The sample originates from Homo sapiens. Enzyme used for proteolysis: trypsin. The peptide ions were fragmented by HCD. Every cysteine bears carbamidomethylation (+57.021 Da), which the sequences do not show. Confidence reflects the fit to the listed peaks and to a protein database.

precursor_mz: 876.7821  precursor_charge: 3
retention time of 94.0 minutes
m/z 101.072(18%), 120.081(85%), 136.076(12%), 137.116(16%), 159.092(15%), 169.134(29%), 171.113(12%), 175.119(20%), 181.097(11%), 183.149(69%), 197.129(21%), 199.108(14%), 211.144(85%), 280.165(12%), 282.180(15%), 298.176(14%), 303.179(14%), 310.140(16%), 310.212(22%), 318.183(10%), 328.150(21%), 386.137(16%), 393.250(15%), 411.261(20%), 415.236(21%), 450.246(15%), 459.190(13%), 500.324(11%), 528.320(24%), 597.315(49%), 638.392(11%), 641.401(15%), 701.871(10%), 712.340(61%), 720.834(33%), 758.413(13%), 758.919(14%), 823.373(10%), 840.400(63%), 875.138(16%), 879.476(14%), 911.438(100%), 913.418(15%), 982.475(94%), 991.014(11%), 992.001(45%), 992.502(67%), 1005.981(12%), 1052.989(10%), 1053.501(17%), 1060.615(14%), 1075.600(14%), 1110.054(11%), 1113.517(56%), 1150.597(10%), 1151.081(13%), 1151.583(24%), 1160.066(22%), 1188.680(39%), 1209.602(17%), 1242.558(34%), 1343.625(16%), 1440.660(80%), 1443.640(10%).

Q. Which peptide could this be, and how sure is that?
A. LPVTINKFFQPTEMAAQDFFQR
Estimated confidence: very strong

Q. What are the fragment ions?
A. 911.438 [y7], 982.475 [y8], 120.081 [Imm-F], 211.144 [b2], 1440.660 [y12], 183.149 [a2], 840.400 [y6], 712.340 [y5], 1113.517 [y9], 597.315 [y4], 1188.680 [b10], 1242.558 [y10], 720.834 [y12 2+], 169.134 [internal-PV-CO], 1160.066 [y19 2+], 310.212 [b3], 197.129 [internal-PV], 328.150 [internal-PTE], 411.261 [b4], 175.119 [y1], 101.072 [Imm-Q], 1209.602 [y20 2+], 310.140 [internal-PTE-H2O], 450.246 [y3], 393.250 [b4-H2O], 298.176 [internal-PVT], 758.919 [b13 2+ iso1], 199.108 [internal-PT], 1060.615 [b9], 303.179 [y2], 758.413 [b13 2+], 459.190 [internal-PTEM], 280.165 [internal-PVT-H2O], 171.113 [internal-PT-CO], 181.097 [internal-PT-H2O], 638.392 [b6], 823.373 [y6-NH3]

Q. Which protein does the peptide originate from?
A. AP-2 complex subunit alpha-1 (AP2A1, O95782), residues 857 to 878.

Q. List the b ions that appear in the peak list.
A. b2, b3, b4, b6, b9, b10 and b13.

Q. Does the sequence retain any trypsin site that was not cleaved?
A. The chain stayed uncut after K7, which makes 1.

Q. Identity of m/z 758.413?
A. At m/z 758.413 the ion is b13 2+, which denotes the first 13 residues (LPVTINKFFQPTE), charge 2+.